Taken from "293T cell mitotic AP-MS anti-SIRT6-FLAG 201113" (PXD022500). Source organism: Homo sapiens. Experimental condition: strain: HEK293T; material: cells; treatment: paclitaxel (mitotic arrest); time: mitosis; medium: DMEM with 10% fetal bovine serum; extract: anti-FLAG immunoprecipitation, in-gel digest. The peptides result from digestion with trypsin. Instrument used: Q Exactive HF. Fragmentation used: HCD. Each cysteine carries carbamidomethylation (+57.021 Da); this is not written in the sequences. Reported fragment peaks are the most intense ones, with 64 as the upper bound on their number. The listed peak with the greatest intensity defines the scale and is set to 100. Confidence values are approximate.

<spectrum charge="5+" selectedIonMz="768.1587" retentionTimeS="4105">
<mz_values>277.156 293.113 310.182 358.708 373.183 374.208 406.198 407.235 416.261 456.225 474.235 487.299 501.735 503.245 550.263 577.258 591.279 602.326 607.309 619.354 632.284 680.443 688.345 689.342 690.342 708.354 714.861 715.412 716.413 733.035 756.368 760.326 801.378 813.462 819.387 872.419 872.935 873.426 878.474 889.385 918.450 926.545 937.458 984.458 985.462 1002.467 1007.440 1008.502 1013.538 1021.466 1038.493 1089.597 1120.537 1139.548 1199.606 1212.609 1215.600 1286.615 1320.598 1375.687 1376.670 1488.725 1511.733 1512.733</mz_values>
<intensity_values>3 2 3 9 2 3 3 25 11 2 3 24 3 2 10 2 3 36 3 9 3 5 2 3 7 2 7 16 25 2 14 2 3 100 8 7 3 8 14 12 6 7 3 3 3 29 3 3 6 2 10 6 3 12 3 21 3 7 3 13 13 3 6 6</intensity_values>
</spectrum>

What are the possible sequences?
- IYEGQVEVTGDEYNVESIDGQPGAFTCYLDAGLAR - secure

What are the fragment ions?
277.16 is b2+, 406.20 is b3+, 416.26 is y4+, 474.24 is internal PGAFT, 487.30 is y5+, 591.28 is b5+, 602.33 is y6+, 690.34 is b6+, 715.41 is y7+, 756.37 is y14++, 801.38 is b7-H2O+, 819.39 is b7+, 878.47 is y8+, 918.45 is b8+, 1002.47 is b9-NH3+, 1021.47 is y9-NH3+, 1038.49 is y9+, 1120.54 is y21++, 1139.55 is y10+, 1286.62 is y11+, 1320.60 is b12+, 1511.73 is y14+, 1512.73 is y14+ 13C

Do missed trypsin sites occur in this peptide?
Count: 0.

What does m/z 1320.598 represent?
The ion b12+ accounts for m/z 1320.598: the first 12 residues (IYEGQVEVTGDE), charge 1+.

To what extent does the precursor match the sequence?
The calculated value is m/z 768.1577, and the resulting error is +1.3 ppm.

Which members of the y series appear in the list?
y4, y5, y6, y7, y8, y9, y10, y11, y14 and y21.